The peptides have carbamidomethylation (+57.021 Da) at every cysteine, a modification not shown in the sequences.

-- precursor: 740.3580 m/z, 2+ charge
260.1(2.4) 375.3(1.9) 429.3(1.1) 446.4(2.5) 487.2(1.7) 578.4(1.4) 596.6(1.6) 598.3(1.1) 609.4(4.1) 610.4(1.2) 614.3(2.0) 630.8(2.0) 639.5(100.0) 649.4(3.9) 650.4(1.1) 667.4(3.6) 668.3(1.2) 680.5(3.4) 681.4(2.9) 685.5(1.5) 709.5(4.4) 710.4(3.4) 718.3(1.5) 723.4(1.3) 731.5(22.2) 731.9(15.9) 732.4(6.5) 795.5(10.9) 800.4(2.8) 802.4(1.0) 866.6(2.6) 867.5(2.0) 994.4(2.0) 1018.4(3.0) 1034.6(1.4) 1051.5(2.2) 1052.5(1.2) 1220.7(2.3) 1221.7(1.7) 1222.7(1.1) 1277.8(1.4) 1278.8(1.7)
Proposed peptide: TTPEGQAN(deam)AYADLK
Reliability: 98%
Modified residues: deamidation on N8
Chemical formula: C63H98N16O25
Theoretical neutral mass: 1478.6889 Da
Mass error: +8.5 ppm
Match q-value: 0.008
Measured neutral mass: 1478.701 Da
Stretches of unproven order: P3-E4, A11-D12, L13-K14
Peak assignments:
y4 446.4
y5 609.4
y5 13C 610.4
b6 614.3
y12++ 639.5
b7-H2O 667.4
y6 680.5
p-H2O++ 731.5
y7 795.5
b8 800.4
y8 866.6
y9 994.4
y10 1051.5
y10 13C 1052.5
b12 1220.7
b12 13C 1221.7

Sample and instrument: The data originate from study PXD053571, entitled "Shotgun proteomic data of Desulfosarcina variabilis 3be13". The sample derives from Desulfosarcina variabilis str. Montpellier. Cell pellets lysed in urea/thiourea, reduced, alkylated, trypsin digested in solution; nanoLC 240-min gradient, captive spray, amaZon speed ETD ion trap, positive mode, top 20 MS/MS. Sample details: strain: 3be13; material: cell pellet. Proteolysis: trypsin. These spectra were measured on Bruker Daltonics amaZon series. The fragment scans are low resolution (about ±0.5 m/z).